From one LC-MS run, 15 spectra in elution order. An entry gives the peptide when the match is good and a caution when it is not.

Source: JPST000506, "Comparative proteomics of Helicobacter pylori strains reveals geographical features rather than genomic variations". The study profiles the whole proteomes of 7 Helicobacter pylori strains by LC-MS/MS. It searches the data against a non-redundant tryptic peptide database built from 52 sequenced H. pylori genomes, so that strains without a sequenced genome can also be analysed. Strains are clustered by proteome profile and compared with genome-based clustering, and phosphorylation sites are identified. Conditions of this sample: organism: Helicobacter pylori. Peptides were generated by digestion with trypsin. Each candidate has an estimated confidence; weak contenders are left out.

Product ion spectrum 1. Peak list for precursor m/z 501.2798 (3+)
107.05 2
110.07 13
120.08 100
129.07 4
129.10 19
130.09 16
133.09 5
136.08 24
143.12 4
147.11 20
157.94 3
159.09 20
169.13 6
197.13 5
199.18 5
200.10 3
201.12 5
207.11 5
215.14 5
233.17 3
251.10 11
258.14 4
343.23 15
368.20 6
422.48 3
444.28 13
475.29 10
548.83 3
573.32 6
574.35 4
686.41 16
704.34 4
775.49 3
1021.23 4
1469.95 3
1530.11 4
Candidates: {"AQEVAGFLLETPVK": "90%"}
PTMs: none; Share of listed intensity explained: 60%; Cleavages seen: 6 of 13; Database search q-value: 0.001; Order taken from the database: A1-Q2, E3-L8, P12-V13
Peak annotations:
120.08 immonium F
129.07 int. AG
129.10 y1-H2O+
130.09 y1-NH3+
147.11 y1+
169.13 int. PV-CO
197.13 int. PV
200.10 b2+
343.23 y3+
444.28 y4+
573.32 y5+
686.41 y6+

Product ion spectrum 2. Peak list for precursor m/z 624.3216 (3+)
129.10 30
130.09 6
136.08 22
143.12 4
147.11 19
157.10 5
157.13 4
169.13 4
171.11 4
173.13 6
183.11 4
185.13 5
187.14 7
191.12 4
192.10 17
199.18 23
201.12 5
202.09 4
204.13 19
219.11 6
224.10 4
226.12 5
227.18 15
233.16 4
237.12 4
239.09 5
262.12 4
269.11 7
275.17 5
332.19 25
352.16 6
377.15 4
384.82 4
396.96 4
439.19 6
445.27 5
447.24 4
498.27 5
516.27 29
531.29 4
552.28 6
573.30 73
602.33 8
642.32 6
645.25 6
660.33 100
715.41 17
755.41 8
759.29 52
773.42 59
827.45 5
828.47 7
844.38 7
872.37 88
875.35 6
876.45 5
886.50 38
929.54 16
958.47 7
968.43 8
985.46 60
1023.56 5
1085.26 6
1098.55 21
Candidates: {"MHNDFNLLILSGPSGAGK": "99%"}
PTMs: none; Share of listed intensity explained: 76%; Cleavages seen: 13 of 17; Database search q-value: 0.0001; Protein: Guanylate kinase (gmk, P56103); Order taken from the database: M1-H2, N3-F5, P13-S14
Peak annotations:
129.10 y1-H2O+
130.09 y1-NH3+
147.11 y1+
173.13 int. LS-CO
183.11 int. LS-H2O
199.18 int. LL-CO
201.12 int. LS
204.13 y2+
227.18 int. LL
262.12 int. FN
269.11 b2+
275.17 y3+
332.19 y4+
377.15 int. NDF
498.27 y6-H2O+
516.27 y6+
573.30 y7+
642.32 y8-H2O+
645.25 b5+
660.33 y8+
755.41 y9-H2O+
759.29 b6+
773.42 y9+
844.38 a7+
872.37 b7+
886.50 y10+
968.43 b8-NH3+
985.46 b8+
1098.55 b9+

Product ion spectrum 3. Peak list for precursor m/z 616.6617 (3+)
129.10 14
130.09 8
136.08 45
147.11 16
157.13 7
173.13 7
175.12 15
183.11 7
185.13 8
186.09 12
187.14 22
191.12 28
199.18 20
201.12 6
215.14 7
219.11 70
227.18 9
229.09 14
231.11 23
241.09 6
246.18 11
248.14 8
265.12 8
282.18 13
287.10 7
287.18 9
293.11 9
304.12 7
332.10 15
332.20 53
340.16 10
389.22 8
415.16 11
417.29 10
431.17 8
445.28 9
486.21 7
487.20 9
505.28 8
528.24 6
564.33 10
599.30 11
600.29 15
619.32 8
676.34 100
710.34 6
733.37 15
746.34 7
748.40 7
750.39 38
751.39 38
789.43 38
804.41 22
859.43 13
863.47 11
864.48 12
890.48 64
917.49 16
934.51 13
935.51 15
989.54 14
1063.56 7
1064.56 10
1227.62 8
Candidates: {"FALIGGDGQVTLGNC(cam)VVK": "99%"}
PTMs: carbamidomethylation on C15; Share of listed intensity explained: 56%; Cleavages seen: 12 of 17; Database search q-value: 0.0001; Protein: ATP-dependent protease subunit HslV (hslV, O25253); Order taken from the database: F1-A2, G5-Q9
Peak annotations:
129.10 y1-H2O+
130.09 y1-NH3+
147.11 y1+
157.13 int. AL-CO
173.13 y3++
183.11 int. VT-H2O
185.13 int. AL
186.09 int. GQ
187.14 int. TL-CO
191.12 a2+
199.18 int. LI-CO
201.12 int. VT
215.14 int. TL
219.11 b2+
227.18 int. LI
246.18 y2+
287.10 int. GGDG
332.10 int. GNC(cam)
332.20 b3+
417.29 a4+
431.17 int. GNC(cam)V
445.28 b4+
505.28 y4+
619.32 y5+
676.34 y6+
789.43 y7+
859.43 b9+
890.48 y8+
989.54 y9+

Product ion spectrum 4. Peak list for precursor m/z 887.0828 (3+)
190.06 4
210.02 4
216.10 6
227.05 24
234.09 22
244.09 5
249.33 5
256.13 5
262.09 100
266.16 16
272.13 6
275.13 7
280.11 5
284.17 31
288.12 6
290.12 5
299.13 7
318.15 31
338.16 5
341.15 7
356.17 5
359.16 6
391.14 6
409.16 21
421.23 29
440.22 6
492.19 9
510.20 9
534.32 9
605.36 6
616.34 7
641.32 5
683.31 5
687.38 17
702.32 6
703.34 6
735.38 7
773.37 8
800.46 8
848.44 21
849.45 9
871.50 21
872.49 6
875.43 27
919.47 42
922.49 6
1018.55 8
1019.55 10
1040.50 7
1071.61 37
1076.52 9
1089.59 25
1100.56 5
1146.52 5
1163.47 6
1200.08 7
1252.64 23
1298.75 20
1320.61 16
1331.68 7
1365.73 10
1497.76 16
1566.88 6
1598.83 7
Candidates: {"TC(cam)FTADATGHTMLYAVANEALHHK": "99%"}
PTMs: carbamidomethylation on C2; Share of listed intensity explained: 51%; Cleavages seen: 14 of 23; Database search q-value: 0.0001; Protein: Fumarate reductase flavoprotein subunit (frdA, O06913); Order taken from the database: T1-C2, A5-T11, N18-E19, H23-K24
Peak annotations:
216.10 int. NE-CO
234.09 a2+
244.09 int. NE
262.09 b2+
266.16 y2-H2O+
275.13 int. HH
284.17 y2+
359.16 int. TADA
391.14 b3-H2O+
409.16 b3+
421.23 y3+
492.19 b4-H2O+
510.20 b4+
534.32 y4+
605.36 y5+
848.44 y7+
919.47 y8+
1018.55 y9+
1019.55 y9+ iso1
1089.59 y10+
1163.47 b11+
1252.64 y11+
1365.73 y12+

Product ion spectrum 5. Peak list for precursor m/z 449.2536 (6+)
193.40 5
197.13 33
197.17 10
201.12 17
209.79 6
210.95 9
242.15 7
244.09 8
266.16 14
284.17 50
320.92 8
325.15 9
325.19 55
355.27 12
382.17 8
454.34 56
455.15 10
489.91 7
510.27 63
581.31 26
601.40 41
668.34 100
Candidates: {"KLIVFLNENNVPVQLTSISAPEHK": "90%"}
PTMs: none; Share of listed intensity explained: 87%; Cleavages seen: 7 of 23; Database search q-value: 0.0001; Protein: Bacterial non-heme ferritin (ftnA, P52093); Order taken from the database: K1-I3, L6-I18, P21-E22, H23-K24
Peak annotations:
197.13 int. VP
201.12 int. SI
242.15 int. QL
244.09 int. NE
266.16 y2-H2O+
284.17 y2+
325.19 int. PVQ
355.27 b3+
454.34 b4+
510.27 y4+
581.31 y5+
601.40 b5+
668.34 y6+

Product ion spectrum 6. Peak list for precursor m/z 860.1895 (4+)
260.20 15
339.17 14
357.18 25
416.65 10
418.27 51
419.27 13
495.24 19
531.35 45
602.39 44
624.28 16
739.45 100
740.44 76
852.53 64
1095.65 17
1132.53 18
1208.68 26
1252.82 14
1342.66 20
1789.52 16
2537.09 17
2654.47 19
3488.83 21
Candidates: {"QVEFHTGVYANLHNALYSNANNQIHAISALK": "90%"}
PTMs: none; Share of listed intensity explained: 61%; Cleavages seen: 8 of 30; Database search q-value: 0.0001; Protein: Pyridoxine 5'-phosphate synthase (pdxJ, A0AAD1DBM3); Order taken from the database: Q1-E3, F4-A20, N21-Q23, S28-A29, L30-K31
Peak annotations:
260.20 y2+
339.17 b3-H2O+
357.18 b3+
418.27 y4+
531.35 y5+
602.39 y6+
624.28 b5-NH3+
739.45 y7+
852.53 y8+
1208.68 y11+

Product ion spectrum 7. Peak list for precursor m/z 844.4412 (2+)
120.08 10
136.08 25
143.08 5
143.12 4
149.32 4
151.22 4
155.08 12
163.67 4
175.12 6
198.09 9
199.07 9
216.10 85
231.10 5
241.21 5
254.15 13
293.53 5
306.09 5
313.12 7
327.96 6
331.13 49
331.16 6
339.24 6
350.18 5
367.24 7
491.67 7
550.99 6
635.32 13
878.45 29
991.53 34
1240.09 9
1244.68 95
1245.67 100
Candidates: {"NTDIPGVIGSVGNAFAR": "90%"}
PTMs: none; Share of listed intensity explained: 81%; Cleavages seen: 7 of 16; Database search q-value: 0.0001; Order taken from the database: N1-T2, P5-V7, G9-V11, G12-A16
Peak annotations:
120.08 immonium F
155.08 int. PG
175.12 y1+
198.09 b2-H2O+
199.07 b2-NH3+
216.10 b2+
254.15 int. PGV
313.12 b3-H2O+
331.13 b3+
367.24 int. IPGV
635.32 y6+
878.45 y9+
991.53 y10+
1244.68 y13+
1245.67 y13+ iso1

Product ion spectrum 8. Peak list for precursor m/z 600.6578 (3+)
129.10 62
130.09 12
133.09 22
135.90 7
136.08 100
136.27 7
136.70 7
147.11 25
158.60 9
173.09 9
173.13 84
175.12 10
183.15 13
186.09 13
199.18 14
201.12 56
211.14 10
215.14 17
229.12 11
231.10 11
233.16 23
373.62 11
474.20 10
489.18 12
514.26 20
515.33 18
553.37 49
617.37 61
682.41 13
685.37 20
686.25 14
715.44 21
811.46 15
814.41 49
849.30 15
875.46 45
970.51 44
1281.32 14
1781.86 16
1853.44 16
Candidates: {"SLGQQLNALEEPLM(ox)LK": "90%"}
PTMs: oxidation on M14; Share of listed intensity explained: 40%; Cleavages seen: 5 of 15; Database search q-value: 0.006; Protein: Polyribonucleotide nucleotidyltransferase (pnp, A0AAW8XEL1); Order taken from the database: S1-L2, G3-Q5, L6-L9, P12-L15
Peak annotations:
129.10 y1-H2O+
130.09 y1-NH3+
147.11 y1+
173.13 a2+
201.12 b2+
514.26 b5+
617.37 y5+
682.41 y6-CH4SO+
811.46 y7-CH4SO+
875.46 y7+

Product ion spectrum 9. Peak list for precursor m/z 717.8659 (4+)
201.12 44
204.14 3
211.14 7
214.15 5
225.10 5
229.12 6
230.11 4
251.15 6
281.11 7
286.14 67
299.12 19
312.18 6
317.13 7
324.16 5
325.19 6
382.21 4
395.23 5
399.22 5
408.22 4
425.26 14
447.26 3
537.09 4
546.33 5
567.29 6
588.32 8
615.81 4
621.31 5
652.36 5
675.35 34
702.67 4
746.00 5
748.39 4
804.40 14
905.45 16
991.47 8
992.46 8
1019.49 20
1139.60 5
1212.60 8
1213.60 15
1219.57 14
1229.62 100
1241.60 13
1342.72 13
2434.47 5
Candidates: {"GLDISGVSHVFNYHLPLNTESYIHR": "90%"}
PTMs: none; Share of listed intensity explained: 71%; Cleavages seen: 11 of 24; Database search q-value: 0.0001; Protein: DEAD-box ATP-dependent RNA helicase RhpA (rhpA, O25029); Order taken from the database: G1-D3, S5-H14, P16-L17, H24-R25
Peak annotations:
201.12 int. IS
211.14 int. LP
225.10 int. SH
229.12 int. LD
251.15 int. HL
286.14 b3+
312.18 y2+
325.19 int. PLN
399.22 b4+
425.26 y3+
588.32 y4+
675.35 y5+
804.40 y6+
905.45 y7+
1019.49 y8+
1212.60 y10-NH3+
1213.60 b22-H2O++
1229.62 y10+
1342.72 y11+

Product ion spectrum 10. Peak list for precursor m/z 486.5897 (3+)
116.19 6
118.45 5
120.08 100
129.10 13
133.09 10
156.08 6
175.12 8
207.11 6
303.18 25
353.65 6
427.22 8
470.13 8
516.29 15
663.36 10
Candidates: {"ATSFQFLFNVGAR": "90%"}
PTMs: none; Share of listed intensity explained: 70%; Cleavages seen: 4 of 12; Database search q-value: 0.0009; Order taken from the database: A1-L7, N9-V10, G11-A12
Peak annotations:
120.08 immonium F
175.12 y1+
303.18 y3+
516.29 y5+
663.36 y6+

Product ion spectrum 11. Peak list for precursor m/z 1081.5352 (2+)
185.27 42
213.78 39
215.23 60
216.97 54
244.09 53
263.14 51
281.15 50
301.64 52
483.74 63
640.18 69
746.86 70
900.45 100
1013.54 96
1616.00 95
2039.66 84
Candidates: {"ESYGELEVEILQDNAPSIR": "60%"}
Peak annotations:
900.45 y8+
1013.54 y9+

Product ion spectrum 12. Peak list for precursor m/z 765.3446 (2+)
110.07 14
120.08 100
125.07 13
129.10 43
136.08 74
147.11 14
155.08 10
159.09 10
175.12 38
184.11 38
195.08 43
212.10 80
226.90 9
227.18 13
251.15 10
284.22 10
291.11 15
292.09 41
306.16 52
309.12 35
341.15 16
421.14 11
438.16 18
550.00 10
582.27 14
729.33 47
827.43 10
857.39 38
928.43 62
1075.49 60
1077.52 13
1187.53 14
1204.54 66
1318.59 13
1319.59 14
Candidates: {"NPNEFAQFFEMR": "99%"}
PTMs: none; Share of listed intensity explained: 70%; Cleavages seen: 9 of 11; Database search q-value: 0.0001; Order taken from the database: N1-P2, F9-E10
Peak annotations:
120.08 immonium F
175.12 y1+
184.11 a2+
195.08 b2-NH3+
212.10 b2+
306.16 y2+
309.12 b3-NH3+
341.15 int. PNE
438.16 b4-NH3+
582.27 y4+
729.33 y5+
857.39 y6+
928.43 y7+
1075.49 y8+
1187.53 y9-NH3+
1204.54 y9+
1318.59 y10+
1319.59 y10+ iso1

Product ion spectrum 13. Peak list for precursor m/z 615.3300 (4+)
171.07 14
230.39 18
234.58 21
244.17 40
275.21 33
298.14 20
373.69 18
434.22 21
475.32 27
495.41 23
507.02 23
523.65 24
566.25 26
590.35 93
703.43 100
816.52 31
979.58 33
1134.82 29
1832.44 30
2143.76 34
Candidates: {"VSLHFTHSINDIDYLLDSLKK": "90%"}
PTMs: none; Share of listed intensity explained: 48%; Cleavages seen: 6 of 20; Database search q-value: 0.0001; Order taken from the database: V1-D13, S18-L19
Peak annotations:
275.21 y2+
475.32 y4+
590.35 y5+
703.43 y6+
816.52 y7+
979.58 y8+

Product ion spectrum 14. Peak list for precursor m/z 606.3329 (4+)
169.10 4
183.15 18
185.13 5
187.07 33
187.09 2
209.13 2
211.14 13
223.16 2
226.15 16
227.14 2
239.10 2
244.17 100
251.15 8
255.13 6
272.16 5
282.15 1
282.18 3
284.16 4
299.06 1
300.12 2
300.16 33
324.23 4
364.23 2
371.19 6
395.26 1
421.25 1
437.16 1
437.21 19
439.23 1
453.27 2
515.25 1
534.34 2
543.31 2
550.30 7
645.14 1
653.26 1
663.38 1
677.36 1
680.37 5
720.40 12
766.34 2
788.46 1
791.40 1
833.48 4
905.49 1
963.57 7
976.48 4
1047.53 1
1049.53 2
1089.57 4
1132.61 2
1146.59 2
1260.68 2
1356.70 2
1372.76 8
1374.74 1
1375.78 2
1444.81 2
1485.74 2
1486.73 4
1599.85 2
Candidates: {"DALAPLLESHNNAIGLLHLADPK": "90%"}
PTMs: none; Share of listed intensity explained: 77%; Cleavages seen: 10 of 22; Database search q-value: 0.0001; Protein: Bifunctional UDP-N-acetylglucosamine diphosphorylase/glucosamine-1-phosphate N-acetyltransferase GlmU (glmU, A0A2T6V3V0); Order taken from the database: D1-A2, P5-E8, S9-H10, N12-I14, G15-L17, L19-D21, P22-K23
Peak annotations:
169.10 int. AP
183.15 int. PL-CO
185.13 int. AL
187.07 b2+
211.14 int. PL
223.16 int. LH-CO
226.15 y2-H2O+
227.14 y2-NH3+
244.17 y2+
251.15 int. LH
272.16 y5++
282.15 b3-H2O+
282.18 int. LAP
300.16 b3+
324.23 int. PLL
364.23 int. LLH
371.19 b4+
395.26 int. LAPL
421.25 y12+++
437.21 int. HLAD
453.27 int. PLLE
543.31 y5+
677.36 int. PLLESH
680.37 y6+
963.57 y9+
1047.53 b10+
1375.78 y13+
1599.85 y15+

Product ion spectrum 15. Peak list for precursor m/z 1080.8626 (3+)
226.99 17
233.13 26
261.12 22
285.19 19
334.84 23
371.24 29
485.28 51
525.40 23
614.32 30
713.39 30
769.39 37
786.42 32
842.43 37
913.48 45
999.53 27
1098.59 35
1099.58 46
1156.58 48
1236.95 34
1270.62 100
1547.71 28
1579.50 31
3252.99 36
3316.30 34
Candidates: {"AAGLPAGYNLAVPYYATNYNGWAEVENPVR": "90%"}
PTMs: none; Share of listed intensity explained: 61%; Cleavages seen: 11 of 29; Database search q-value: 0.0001; Order taken from the database: A1-A11, P13-T17, N18-Y19, G21-W22, P28-R30
Peak annotations:
233.13 int. PY-CO
261.12 int. PY
371.24 y3+
485.28 y4+
614.32 y5+
713.39 y6+
842.43 y7+
913.48 y8+
999.53 b11+
1098.59 b12+
1156.58 y10+
1270.62 y11+
1547.71 y13+